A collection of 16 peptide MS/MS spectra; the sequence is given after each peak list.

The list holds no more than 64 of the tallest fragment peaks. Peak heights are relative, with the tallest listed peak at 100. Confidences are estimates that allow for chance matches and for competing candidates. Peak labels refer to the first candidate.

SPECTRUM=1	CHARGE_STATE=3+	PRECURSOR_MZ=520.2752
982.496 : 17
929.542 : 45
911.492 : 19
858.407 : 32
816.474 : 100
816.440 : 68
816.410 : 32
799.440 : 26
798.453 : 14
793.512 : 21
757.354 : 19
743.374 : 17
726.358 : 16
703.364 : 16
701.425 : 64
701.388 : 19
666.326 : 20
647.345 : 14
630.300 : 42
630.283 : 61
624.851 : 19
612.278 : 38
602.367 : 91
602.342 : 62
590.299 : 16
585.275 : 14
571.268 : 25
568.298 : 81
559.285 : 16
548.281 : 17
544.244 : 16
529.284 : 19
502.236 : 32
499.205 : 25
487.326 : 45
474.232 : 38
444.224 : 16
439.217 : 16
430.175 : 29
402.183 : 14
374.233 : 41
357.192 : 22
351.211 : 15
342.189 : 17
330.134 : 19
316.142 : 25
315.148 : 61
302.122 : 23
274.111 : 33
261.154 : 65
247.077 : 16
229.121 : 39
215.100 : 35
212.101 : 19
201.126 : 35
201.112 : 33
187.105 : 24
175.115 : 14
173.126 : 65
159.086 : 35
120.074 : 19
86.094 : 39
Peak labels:
ion	m/z
L/I immonium	86.094
a2+	173.126
b2+	201.126
y2+	261.154
y6++	351.211
y3+	374.233
DWQ internal	430.175
a4+	474.232
y4+	487.326
b4+	502.236
y5+	602.342
b5-H2O+	612.278
b5+	630.283
y6+	701.425
b6-NH3+	726.358
b6+	743.374
y7+	816.440
b7+	858.407
y8+	929.542
Putative peptide: SLDWQIDVDLLNK
Confidence: firm
Not ruled out: none in contention
Mods: none; Matched intensity: 41%; Protein match: 26S proteasome non-ATPase regulatory subunit 6 (PSMD6, Q15008); Position in protein: 60-72

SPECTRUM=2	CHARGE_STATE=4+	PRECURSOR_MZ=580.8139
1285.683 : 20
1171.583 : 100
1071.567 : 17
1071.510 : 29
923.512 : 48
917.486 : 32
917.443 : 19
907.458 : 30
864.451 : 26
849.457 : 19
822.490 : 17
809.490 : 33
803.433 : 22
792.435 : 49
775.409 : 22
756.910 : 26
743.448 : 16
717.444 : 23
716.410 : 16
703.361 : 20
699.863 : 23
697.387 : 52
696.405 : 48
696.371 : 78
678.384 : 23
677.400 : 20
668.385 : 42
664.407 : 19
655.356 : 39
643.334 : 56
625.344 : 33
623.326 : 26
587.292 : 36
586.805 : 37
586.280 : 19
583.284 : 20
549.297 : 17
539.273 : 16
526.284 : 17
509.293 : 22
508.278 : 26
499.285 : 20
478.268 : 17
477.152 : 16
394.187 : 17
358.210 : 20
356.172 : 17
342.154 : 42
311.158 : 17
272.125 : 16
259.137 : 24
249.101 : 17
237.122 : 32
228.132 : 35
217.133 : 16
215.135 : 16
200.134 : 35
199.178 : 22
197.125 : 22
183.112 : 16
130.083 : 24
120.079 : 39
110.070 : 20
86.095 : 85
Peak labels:
ion	m/z
L/I immonium	86.095
H immonium	110.070
F immonium	120.079
b3+	342.154
y9++	586.280
b6+	625.344
a7+	668.385
y5+	677.400
b7-H2O+	678.384
b7+	696.371
y6-NH3+	775.409
y6+	792.435
y7+	907.458
b9+	923.512
y9+	1171.583
Putative peptide: FGHLGLAINLITYDDRFNLK
Confidence: good
Not ruled out: none in contention
Mods: none; Matched intensity: 35%; Protein match: Probable ATP-dependent RNA helicase DDX6 (DDX6, P26196); Position in protein: 428-447

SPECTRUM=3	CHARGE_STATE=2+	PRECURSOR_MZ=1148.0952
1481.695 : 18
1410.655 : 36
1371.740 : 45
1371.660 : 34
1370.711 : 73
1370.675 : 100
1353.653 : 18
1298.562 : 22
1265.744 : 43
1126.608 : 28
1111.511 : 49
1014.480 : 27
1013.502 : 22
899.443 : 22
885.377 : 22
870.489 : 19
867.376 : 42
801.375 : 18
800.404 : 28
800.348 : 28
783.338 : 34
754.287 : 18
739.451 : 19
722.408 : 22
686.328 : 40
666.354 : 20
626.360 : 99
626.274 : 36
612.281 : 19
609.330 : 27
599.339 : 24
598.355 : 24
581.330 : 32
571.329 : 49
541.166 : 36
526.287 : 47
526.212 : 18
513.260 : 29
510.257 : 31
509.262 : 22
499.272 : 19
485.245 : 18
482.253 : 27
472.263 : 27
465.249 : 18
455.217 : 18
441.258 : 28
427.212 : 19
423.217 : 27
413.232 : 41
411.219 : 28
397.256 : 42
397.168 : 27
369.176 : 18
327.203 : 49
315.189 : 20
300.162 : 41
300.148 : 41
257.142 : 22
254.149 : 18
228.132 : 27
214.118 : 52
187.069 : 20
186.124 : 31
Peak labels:
ion	m/z
INV internal	327.203
y3+	397.256
b4+	413.232
b5-NH3+	510.257
a6+	598.355
b6-NH3+	609.330
b6+	626.360
y5+	686.328
b7-NH3+	722.408
y6-NH3+	783.338
y7+	899.443
y8+	1013.502
y11-NH3+	1353.653
y11+	1370.675
y12-H2O+	1481.695
Putative peptide: LGEINVIGEPFLNVNC[+57.0215]EHIK
Confidence: good
Not ruled out: none in contention
Mods: carbamidomethylation on C16; Matched intensity: 29%; Protein match: DNA replication licensing factor MCM4 (MCM4, P33991); Position in protein: 197-216

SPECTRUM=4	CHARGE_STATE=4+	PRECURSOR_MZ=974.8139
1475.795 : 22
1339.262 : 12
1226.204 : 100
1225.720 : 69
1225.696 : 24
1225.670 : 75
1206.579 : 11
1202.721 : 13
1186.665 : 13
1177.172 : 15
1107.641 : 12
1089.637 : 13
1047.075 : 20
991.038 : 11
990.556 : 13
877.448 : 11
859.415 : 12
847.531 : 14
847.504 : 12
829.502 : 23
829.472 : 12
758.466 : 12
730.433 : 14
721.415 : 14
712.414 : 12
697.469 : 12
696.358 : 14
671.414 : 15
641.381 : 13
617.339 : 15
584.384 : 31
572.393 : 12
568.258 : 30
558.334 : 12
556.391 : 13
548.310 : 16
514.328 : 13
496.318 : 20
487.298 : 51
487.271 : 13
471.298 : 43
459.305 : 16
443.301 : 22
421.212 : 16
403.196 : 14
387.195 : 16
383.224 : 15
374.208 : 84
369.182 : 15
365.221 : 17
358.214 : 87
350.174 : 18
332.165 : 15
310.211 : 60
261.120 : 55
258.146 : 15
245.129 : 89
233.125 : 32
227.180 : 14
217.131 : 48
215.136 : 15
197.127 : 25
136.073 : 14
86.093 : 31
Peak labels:
ion	m/z
L/I immonium	86.093
b2-H2O+	197.127
b2+	215.136
y2-H2O+	258.146
b3-H2O+	310.211
YAP internal	332.165
SVY internal	350.174
IPF internal	358.214
PYL internal	374.208
y3-H2O+	387.195
y6-H2O++	421.212
LIPF internal	471.298
PYLL internal	487.298
b5-H2O+	496.318
b5+	514.328
y4+	568.258
PFILL internal	584.384
y5+	696.358
PFILLI internal	697.469
b8-H2O+	829.472
b8+	847.504
y6+	859.415
y13++	877.448
y16++	1047.075
y9+	1206.579
y19++	1225.670
Putative peptide: LTLVSVYAPYLLIPFILLIFMLRSPYYKYEEK
Confidence: good
Not ruled out: none in contention
Mods: none; Matched intensity: 46%; Protein match: Sigma intracellular receptor 2 (TMEM97, Q5BJF2); Position in protein: 141-172

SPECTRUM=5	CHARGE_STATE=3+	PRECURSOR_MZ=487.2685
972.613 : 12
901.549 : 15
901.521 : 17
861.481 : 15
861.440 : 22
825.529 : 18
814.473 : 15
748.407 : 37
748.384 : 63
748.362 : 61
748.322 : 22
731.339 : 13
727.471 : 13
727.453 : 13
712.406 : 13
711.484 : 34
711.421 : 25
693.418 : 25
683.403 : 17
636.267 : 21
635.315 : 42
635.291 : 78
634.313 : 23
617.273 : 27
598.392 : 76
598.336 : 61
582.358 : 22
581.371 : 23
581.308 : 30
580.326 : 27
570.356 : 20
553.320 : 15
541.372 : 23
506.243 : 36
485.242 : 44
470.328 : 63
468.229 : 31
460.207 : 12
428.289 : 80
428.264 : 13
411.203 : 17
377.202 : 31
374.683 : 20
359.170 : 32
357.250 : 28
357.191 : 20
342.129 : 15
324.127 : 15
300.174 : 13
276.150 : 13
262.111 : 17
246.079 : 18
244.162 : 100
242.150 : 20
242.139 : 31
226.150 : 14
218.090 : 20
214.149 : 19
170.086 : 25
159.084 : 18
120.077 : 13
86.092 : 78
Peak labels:
ion	m/z
y4+	428.289
b5+	460.207
y5+	541.372
y6+	727.453
y8+	901.521
Putative peptide: SGLDSVSSWLPLAK
Confidence: good
Not ruled out: none in contention
Mods: none; Matched intensity: 8%; Protein match: Alpha- and gamma-adaptin-binding protein p34 (AAGAB, Q6PD74); Position in protein: 90-103
Further peaks fit a co-eluting peptide: QLWGLLIEETEK (3+, m/z 486.93): b2+ 242.150, y3+ 377.202, b5+ 598.336, y5+ 635.291, b6+ 711.421

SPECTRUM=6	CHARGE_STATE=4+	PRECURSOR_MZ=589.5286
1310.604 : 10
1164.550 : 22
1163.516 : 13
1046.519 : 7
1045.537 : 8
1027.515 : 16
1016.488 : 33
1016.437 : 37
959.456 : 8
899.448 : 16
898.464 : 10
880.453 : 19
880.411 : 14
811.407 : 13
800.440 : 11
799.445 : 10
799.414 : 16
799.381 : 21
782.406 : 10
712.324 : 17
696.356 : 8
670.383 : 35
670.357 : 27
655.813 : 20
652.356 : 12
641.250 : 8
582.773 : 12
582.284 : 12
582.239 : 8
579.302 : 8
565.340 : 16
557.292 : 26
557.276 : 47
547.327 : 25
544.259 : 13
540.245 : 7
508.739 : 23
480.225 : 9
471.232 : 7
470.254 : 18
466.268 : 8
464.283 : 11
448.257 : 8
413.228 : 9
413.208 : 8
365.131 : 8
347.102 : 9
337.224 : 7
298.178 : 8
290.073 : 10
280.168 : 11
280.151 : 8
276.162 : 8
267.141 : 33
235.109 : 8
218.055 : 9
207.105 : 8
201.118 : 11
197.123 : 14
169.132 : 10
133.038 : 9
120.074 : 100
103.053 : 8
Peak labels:
ion	m/z
a2+	169.132
y7+++	267.141
y2+	276.162
PVT-H2O internal	280.168
PVT internal	298.178
GC[+57.0215]E internal	347.102
FGC[+57.0215] internal	365.131
y3+	413.228
b5+	464.283
PAPVT internal	466.268
y4+	470.254
y8++	480.225
y9++	508.739
y5-NH3+	540.245
b6-H2O+	547.327
y5+	557.276
b6+	565.340
y6-H2O+	652.356
y11++	655.813
y6+	670.357
y7+	799.414
b8+	811.407
b9-H2O+	880.411
y8+	959.456
b10-H2O+	1027.515
y10+	1163.516
y11+	1310.604
Putative peptide: VPAPVTMDSFFFGC[+57.0215]ELSGHTR
Confidence: firm
Not ruled out: none in contention
Mods: carbamidomethylation on C14; Matched intensity: 42%; Protein match: Nucleoplasmin-3 (NPM3, O75607); Position in protein: 28-48

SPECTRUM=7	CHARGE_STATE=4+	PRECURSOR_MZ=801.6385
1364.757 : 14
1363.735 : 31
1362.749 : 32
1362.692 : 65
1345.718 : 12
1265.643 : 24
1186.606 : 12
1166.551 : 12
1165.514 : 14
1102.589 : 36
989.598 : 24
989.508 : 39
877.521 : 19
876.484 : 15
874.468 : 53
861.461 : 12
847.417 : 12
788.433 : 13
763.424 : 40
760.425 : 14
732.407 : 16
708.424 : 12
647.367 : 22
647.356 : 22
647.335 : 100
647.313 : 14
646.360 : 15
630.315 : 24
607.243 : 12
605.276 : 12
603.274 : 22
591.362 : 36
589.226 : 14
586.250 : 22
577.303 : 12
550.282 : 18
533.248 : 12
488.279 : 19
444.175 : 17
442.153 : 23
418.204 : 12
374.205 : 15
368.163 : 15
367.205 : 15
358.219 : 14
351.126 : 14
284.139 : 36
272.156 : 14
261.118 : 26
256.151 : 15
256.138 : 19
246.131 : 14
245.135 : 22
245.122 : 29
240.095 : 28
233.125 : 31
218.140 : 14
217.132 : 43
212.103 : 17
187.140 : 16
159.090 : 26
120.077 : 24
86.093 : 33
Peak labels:
ion	m/z
LPF internal	358.219
C[+57.0215]PW internal	444.175
y4-NH3+	533.248
y4+	550.282
b5-H2O+	589.226
PWYTG internal	605.276
b5+	607.243
y5-NH3+	630.315
y5+	647.335
y6+	760.425
y7+	874.468
y8+	989.508
y9+	1102.589
y10+	1265.643
y11+	1362.692
Putative peptide: EQSDFC[+57.0215]PWYTGLPFIPYLDNLPNFNR
Confidence: good
Not ruled out: none in contention
Mods: carbamidomethylation on C6; Matched intensity: 32%; Protein match: Eukaryotic peptide chain release factor GTP-binding subunit ERF3B (GSPT2, Q8IYD1); Position in protein: 400-425

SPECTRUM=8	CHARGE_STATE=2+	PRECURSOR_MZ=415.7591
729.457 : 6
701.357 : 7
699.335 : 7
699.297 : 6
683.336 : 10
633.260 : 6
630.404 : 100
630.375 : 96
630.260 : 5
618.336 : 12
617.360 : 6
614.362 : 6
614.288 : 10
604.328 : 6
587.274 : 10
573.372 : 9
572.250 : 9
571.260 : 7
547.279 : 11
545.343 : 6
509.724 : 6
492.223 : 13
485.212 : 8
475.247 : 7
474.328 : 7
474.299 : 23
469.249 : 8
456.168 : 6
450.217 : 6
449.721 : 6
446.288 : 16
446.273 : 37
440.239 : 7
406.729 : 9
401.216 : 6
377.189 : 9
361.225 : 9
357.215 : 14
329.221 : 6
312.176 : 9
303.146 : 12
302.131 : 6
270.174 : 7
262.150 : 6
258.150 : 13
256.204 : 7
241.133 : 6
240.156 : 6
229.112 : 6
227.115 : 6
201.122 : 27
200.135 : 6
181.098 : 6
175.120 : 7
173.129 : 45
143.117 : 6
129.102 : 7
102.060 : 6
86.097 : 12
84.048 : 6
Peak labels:
ion	m/z
L/I immonium	86.097
a2+	173.129
y1+	175.120
b2+	201.122
b3+	258.150
y2+	262.150
a4+	329.221
b4+	357.215
y3+	361.225
y4+	474.299
y5+	573.372
y6+	630.404
y7+	729.457
Putative peptide: TVGVIVSR
Confidence: firm
Not ruled out: none in contention
Mods: none; Matched intensity: 37%; Protein match: Transcription factor 20 (TCF20, Q9UGU0); Position in protein: 603-610

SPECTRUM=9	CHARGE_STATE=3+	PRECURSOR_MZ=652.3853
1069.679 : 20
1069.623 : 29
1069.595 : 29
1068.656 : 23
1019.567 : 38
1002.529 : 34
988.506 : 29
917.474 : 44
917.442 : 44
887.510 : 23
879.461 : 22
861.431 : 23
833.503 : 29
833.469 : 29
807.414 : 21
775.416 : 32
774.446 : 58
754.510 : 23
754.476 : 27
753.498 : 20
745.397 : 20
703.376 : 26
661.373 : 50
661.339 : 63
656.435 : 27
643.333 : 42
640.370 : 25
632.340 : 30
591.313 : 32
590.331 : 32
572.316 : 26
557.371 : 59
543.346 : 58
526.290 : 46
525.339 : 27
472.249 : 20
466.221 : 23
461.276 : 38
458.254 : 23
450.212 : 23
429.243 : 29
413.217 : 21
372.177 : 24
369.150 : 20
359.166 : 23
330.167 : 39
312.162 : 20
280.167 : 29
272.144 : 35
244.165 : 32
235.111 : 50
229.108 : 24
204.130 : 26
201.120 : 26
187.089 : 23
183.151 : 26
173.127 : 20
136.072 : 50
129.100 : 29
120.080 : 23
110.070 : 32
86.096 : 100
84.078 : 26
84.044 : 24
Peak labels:
ion	m/z
E-H2O immonium	84.044
L/I immonium	86.096
y1-H2O+	129.100
y2+	204.130
y5+	461.276
b5-H2O+	525.339
b5+	543.346
y7-H2O+	643.333
y7+	661.339
b7+	753.498
y8+	774.446
y9+	887.510
y10+	1002.529
Putative peptide: KLSTLPITVDILAETGVGK
Confidence: good
Not ruled out: none in contention
Mods: none; Matched intensity: 27%; Protein match: Elongin-A (ELOA, Q14241); Position in protein: 32-50

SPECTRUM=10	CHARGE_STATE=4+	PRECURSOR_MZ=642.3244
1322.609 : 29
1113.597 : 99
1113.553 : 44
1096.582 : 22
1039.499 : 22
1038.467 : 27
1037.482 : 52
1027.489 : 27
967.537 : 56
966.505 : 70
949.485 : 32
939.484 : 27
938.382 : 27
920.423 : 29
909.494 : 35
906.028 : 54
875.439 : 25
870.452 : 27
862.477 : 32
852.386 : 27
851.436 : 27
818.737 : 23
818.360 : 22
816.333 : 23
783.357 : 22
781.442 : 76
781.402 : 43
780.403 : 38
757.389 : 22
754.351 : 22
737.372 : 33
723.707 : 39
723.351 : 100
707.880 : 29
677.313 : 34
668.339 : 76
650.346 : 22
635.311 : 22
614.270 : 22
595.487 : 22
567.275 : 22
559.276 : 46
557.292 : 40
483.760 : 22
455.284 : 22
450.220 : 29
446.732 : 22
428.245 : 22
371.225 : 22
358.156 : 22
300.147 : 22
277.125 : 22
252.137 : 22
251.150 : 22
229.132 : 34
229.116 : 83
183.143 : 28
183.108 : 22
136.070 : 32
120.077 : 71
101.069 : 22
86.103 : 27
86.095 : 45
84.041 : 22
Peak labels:
ion	m/z
L/I immonium	86.095
b2+	229.116
y7-NH3++	446.732
y8++	483.760
y9++	557.292
y11++	650.346
y5+	668.339
y19+++	723.351
y6+	781.442
y7+	909.494
y8-NH3+	949.485
y8+	966.505
y9+	1113.597
Putative peptide: LDAVSEVLHSESSVFGQIENHLR
Confidence: good
Not ruled out: none in contention
Mods: none; Matched intensity: 33%; Protein match: DNA mismatch repair protein Msh3 (MSH3, P20585); Position in protein: 594-616

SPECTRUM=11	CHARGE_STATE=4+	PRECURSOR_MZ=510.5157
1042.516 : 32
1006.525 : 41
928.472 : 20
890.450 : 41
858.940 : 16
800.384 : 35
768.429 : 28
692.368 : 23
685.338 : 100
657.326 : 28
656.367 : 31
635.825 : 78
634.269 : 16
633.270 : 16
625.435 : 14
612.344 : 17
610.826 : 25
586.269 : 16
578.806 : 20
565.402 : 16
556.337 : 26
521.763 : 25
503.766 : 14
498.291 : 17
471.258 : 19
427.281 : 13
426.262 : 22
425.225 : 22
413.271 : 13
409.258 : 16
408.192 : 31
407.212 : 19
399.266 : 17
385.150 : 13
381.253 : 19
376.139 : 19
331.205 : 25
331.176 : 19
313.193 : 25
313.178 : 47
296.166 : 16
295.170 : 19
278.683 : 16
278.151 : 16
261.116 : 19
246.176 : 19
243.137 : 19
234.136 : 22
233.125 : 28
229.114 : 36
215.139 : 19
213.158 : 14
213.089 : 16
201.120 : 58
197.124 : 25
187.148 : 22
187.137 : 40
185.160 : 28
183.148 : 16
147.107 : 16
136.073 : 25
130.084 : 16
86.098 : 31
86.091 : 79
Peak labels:
ion	m/z
L/I immonium	86.098
y1-NH3+	130.084
Y immonium	136.073
y2+	278.151
b3-NH3+	296.166
b3+	313.193
y3-NH3+	408.192
y3+	425.225
DINK internal	471.258
y8++	521.763
y10++	635.825
b6+	656.367
y5+	685.338
y11++	692.368
y6+	800.384
y15-H2O++	890.450
y7+	928.472
y8+	1042.516
Putative peptide: QLALETIDINKDPYFMK
Confidence: good
Not ruled out: none in contention
Mods: none; Matched intensity: 36%; Protein match: Splicing factor 3A subunit 2 (SF3A2, Q15428); Position in protein: 32-48

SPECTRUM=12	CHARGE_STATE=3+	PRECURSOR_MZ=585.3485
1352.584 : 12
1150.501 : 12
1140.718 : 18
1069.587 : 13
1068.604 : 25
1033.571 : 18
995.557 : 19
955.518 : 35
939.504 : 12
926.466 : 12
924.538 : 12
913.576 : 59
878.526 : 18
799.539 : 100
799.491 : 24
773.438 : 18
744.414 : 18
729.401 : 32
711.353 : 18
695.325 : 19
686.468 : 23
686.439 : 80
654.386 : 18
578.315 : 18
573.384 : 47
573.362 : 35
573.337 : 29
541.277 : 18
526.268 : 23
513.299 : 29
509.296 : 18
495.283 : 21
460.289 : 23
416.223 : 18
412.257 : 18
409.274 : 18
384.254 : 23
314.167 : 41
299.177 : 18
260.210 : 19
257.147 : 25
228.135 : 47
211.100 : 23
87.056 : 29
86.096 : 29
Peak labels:
ion	m/z
L/I immonium	86.096
N immonium	87.056
b2+	228.135
b3+	299.177
b4+	412.257
b5-H2O+	495.283
b5+	513.299
y5+	573.362
y6+	686.439
y7+	799.539
y8+	913.576
b9+	955.518
b10+	1068.604
y10+	1140.718
Putative peptide: VQALTTNLNLILEALK
Confidence: firm
Not ruled out: none in contention
Mods: none; Matched intensity: 46%; Protein match: La-related protein 1B (LARP1B, Q659C4); Position in protein: 259-274

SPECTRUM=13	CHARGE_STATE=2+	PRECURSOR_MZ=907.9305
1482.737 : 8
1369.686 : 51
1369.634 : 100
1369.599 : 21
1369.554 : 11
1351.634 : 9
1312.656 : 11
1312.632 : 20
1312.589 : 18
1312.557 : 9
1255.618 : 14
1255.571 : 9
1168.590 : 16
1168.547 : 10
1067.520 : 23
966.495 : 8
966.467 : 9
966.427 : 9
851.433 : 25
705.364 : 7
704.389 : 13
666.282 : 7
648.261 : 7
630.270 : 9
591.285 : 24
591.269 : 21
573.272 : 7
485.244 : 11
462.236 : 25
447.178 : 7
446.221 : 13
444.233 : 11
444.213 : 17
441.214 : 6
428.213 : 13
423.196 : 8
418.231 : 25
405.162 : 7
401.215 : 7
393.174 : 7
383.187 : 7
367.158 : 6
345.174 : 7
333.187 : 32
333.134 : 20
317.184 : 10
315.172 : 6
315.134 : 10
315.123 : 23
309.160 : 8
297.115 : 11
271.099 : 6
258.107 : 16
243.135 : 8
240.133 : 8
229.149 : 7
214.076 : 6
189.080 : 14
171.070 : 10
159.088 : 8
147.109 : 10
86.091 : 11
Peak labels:
ion	m/z
LE internal	243.135
b3-H2O+	258.107
b4-H2O+	315.134
b4+	333.134
y2+	333.187
STTD internal	405.162
a5+	418.231
b5-H2O+	428.213
b5+	446.221
y3+	462.236
b6-H2O+	485.244
y4-H2O+	573.272
y4+	591.285
y6+	851.433
y7+	966.467
y8+	1067.520
y9+	1168.547
y10+	1255.571
y11+	1312.589
y12-H2O+	1351.634
y12+	1369.634
y13+	1482.737
Putative peptide: TSSGLGGSTTDFLEEWK
Confidence: firm
Not ruled out: none in contention
Mods: none; Matched intensity: 48%; Protein match: PRKC apoptosis WT1 regulator protein (PAWR, Q96IZ0); Position in protein: 8-24

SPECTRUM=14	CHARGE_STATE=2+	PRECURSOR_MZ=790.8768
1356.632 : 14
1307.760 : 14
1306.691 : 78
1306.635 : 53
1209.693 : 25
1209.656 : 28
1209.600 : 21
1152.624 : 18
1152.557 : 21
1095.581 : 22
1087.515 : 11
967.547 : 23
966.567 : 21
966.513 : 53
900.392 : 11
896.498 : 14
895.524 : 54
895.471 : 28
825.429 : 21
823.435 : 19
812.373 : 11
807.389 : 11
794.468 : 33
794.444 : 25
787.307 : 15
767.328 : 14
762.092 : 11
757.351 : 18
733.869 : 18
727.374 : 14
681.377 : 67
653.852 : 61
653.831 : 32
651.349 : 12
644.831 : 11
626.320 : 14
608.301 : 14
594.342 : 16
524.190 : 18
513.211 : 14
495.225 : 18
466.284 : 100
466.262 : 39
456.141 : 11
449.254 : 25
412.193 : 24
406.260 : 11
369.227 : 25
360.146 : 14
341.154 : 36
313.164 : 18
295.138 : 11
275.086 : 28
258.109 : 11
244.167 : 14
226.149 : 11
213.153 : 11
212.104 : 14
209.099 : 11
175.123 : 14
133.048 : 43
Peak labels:
ion	m/z
y1+	175.123
PGG internal	212.104
GEA internal	258.109
b3+	275.086
y3+	369.227
y4-NH3+	449.254
y4+	466.284
y5+	594.342
y13-H2O++	644.831
y13++	653.831
y6+	681.377
y14++	733.869
b9+	787.307
y7+	794.444
b10+	900.392
y10+	1095.581
y11+	1152.624
y12+	1209.600
y13+	1306.691
Putative peptide: GGC[+57.0215]PGGEATLSQPPPR
Confidence: firm
Not ruled out: none in contention
Mods: carbamidomethylation on C3; Matched intensity: 38%; Protein match: Transcription factor BTF3 (BTF3, P20290); Position in protein: 20-35

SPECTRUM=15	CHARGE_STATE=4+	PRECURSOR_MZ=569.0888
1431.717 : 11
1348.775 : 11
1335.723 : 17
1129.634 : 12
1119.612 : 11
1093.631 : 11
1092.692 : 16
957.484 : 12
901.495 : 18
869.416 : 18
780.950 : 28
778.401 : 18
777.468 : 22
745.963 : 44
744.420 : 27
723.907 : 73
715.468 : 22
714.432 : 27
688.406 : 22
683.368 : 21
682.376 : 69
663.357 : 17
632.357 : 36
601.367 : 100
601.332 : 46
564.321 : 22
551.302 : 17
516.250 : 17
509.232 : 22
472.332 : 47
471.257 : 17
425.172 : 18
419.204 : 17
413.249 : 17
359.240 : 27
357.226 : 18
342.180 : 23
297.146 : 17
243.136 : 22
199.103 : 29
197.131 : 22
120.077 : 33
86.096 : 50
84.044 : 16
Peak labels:
ion	m/z
E-H2O immonium	84.044
L/I immonium	86.096
LE internal	243.136
y3+	359.240
y4+	472.332
b16+++	601.332
y5+	601.367
b6+	682.376
b13++	723.907
y13++	745.963
b16++	901.495
Putative peptide: KPVEDITPPRLEALLELALR
Confidence: good
Not ruled out: none in contention
Mods: none; Matched intensity: 44%; Protein match: Gamma-tubulin complex component 2 (TUBGCP2, Q9BSJ2); Position in protein: 541-560

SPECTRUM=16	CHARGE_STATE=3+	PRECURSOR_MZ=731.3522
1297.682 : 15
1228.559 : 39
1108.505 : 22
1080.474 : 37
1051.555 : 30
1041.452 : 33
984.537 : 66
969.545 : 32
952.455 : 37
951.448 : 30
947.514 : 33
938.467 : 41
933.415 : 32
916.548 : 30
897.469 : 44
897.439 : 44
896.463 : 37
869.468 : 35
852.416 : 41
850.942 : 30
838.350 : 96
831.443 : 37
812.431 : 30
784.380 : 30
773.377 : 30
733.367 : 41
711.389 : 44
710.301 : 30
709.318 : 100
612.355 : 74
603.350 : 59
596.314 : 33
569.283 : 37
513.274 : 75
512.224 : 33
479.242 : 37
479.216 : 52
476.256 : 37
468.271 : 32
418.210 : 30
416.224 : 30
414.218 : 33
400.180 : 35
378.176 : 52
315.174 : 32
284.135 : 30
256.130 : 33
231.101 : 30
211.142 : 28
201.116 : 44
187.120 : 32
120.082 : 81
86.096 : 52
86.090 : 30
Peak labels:
ion	m/z
L/I immonium	86.096
F immonium	120.082
y3+	378.176
y4+	479.216
y6+	709.318
b6-H2O+	733.367
y7+	838.350
b7+	852.416
y8-H2O+	933.415
y8+	951.448
y9+	1080.474
Putative peptide: FSQLFQTLFELETETC[+57.0215]AK
Confidence: good
Not ruled out: none in contention
Mods: carbamidomethylation on C16; Matched intensity: 28%; Protein match: SURP and G-patch domain-containing protein 2 (SUGP2, Q8IX01); Position in protein: 347-364

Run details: Species sampled: Homo sapiens. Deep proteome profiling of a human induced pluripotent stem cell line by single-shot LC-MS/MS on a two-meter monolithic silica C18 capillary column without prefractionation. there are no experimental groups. Peptides were generated by digestion with trypsin. MS/MS acquired on TripleTOF 5600.